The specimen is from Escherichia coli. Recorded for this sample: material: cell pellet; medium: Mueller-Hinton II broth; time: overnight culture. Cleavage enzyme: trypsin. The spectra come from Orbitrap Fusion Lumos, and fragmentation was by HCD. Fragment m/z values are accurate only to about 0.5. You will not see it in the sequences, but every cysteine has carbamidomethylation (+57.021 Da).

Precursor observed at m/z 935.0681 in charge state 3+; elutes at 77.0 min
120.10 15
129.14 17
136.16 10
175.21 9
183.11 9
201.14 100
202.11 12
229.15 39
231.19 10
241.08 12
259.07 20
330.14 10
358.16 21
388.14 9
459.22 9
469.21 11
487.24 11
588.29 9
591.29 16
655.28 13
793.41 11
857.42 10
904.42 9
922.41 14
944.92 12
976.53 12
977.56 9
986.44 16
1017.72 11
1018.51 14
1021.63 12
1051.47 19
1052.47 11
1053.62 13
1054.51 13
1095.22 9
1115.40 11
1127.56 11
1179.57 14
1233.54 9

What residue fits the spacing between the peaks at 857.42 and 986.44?
Measured gap 129.02 versus residue mass 129.04: a match to glutamate (E).

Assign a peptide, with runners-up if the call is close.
{"DLEEFAM[+15.9949]SYEESLKEESDSVFM[+15.9949]R": "confident, 99%"}

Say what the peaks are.
120.10 is imm F, 136.16 is imm Y, 175.21 is y(1), 201.14 is a(2), 229.15 is b(2), 330.14 is a(3), 358.16 is b(3), 459.22 is a(4), 469.21 is y(3), 487.24 is b(4), 655.28 is y(5), 857.42 is y(7), 976.53 is y(16)++, 986.44 is y(8), 1017.72 is b(17)++, 1115.40 is y(9)

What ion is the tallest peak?
m/z 201.14 is a(2): the first 2 residues (DL), charge 1+, minus CO.

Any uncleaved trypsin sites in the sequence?
Cleavage was missed after K14, for a total of 1.

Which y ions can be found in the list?
y1, y3, y5, y7, y8, y9 and y16.

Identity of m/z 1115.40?
Identity of m/z 1115.40: y(9) - the last 9 residues (EESDSVFMR), charge 1+.